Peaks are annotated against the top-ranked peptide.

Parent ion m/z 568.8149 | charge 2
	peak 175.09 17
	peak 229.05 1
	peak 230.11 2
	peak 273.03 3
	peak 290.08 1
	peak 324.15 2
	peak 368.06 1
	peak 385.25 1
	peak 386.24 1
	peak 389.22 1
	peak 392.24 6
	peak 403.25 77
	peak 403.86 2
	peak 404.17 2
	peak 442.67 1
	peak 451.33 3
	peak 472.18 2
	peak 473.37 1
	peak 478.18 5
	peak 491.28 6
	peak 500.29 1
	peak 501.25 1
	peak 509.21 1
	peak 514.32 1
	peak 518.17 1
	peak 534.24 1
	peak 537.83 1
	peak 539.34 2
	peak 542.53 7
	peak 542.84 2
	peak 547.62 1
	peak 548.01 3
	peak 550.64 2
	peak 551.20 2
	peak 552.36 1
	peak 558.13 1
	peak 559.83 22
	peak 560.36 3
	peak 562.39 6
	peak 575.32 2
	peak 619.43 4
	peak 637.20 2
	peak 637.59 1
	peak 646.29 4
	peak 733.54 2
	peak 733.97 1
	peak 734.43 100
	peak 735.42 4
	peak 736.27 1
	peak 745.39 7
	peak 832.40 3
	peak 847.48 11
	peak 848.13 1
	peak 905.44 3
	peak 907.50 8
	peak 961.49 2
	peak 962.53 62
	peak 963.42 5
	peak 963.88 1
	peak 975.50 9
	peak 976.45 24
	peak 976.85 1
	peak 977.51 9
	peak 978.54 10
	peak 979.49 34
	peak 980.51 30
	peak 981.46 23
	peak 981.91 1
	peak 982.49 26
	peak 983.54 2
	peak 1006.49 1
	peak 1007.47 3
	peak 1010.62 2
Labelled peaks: 734.43 is b5; 403.25 is y3; 962.53 is b7; 559.83 is precursor-H2O++; 175.09 is y1; 847.48 is b6; 745.39 is y7; 491.28 is b2; 562.39 is b3; 392.24 is b1; 963.42 is b7 isotope; 646.29 is y6; 735.42 is b5 isotope; 619.43 is b4; 273.03 is y2-NH3
Ranking:
#1 (tmtpro)-SVAGDLDR - 0.99
PTMs: a TMTpro tag on the N-terminus
Monoisotopic mass: 1135.6158 Da
Mass error: -0.5 ppm
Intensity explained: 56%
Backbone bonds with an ion: 7 of 7
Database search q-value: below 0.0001
Observed mass: 1135.615 Da
Order not shown by the fragments: none

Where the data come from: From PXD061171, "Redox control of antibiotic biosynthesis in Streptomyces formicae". The sample was taken from Streptomyces formicae. Sample conditions: material: whole-cell biomass; medium: SFM agar; time: 5 days growth. Proteolytic enzyme: trypsin. Fragment spectra were generated by CID and measured on Orbitrap Eclipse. Low-resolution MS/MS; allow 0.5 m/z on fragment masses.